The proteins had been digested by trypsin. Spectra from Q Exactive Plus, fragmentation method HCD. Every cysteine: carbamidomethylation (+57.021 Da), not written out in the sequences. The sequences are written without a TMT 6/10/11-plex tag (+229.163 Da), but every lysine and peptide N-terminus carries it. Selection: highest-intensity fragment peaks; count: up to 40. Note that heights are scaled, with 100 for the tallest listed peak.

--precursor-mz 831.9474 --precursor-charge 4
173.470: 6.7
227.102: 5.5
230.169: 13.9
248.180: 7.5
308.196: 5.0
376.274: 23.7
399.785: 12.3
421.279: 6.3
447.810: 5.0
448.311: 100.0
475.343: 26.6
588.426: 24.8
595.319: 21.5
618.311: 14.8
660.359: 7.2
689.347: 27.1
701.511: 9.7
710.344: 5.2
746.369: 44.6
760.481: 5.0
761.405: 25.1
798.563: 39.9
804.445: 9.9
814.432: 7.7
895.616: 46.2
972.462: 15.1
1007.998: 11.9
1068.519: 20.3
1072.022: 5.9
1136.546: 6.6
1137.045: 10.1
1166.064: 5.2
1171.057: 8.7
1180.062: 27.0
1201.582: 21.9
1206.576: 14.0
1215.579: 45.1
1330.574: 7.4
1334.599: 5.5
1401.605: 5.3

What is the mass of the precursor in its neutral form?
Subtract 1.00728 from the m/z and multiply the result by 4: 3323.760 Da.

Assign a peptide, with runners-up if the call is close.
DLCAGPEQDDAQQKQESAPPLLVK, probability 0.99

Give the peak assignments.
227.102  int PE
230.169  whole tag
308.196  int PPL
376.274  y1
399.785  y5(2+)
421.279  int PPLL
448.311  y6(2+)
475.343  y2
588.426  y3
618.311  b3
689.347  b4
701.511  y4
746.369  b5
798.563  y5
895.616  y6
972.462  b7
1007.998  b14(2+)
1072.022  b15(2+)
1136.546  b16(2+)
1137.045  b16(2+) M+1
1171.057  b17-H2O(2+)
1180.062  b17(2+)
1206.576  b18-H2O(2+)
1215.579  b18(2+)
1330.574  b10
1401.605  b11

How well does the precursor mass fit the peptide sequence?
With a calculated m/z of 831.9483, the error comes to -1.1 ppm.

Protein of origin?
Multifunctional tryptophan biosynthesis protein (CTHT_0070860, G0SFH6, Chaetomium thermophilum), residues 508 to 531.